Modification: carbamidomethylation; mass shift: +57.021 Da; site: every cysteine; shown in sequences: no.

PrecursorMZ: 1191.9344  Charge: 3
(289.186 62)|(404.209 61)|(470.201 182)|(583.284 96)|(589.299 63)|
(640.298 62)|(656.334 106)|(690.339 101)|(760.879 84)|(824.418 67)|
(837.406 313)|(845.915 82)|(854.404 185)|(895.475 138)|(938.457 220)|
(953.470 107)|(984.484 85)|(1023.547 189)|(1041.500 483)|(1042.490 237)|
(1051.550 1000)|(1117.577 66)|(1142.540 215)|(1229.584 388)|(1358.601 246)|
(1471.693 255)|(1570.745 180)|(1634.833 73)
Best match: ALAERDPANLPWGELGVDVVLESTGFFTNADAAK (confidence 0.99)
Calculated monoisotopic mass: 3572.7787 Da; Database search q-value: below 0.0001; Organism: Amycolatopsis mediterranei; Neutral mass: 3572.781 Da
Annotated peaks: 289.186 y3, 404.209 y4, 470.201 internal PWGE, 583.284 internal PWGEL, 589.299 y6, 656.334 b6, 690.339 y7, 760.879 b14^2, 824.418 b8, 837.406 y8, 845.915 b16^2, 895.475 b17^2, 938.457 b9, 984.484 y9, 1041.500 y10, 1051.550 b10, 1142.540 y11, 1229.584 y12, 1358.601 y13, 1471.693 y14, 1570.745 y15

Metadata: Sample: Amycolatopsis mediterranei S699. Conditions of this sample: material: cells. Protein cleavage by trypsin. The measurements were made on Q Exactive.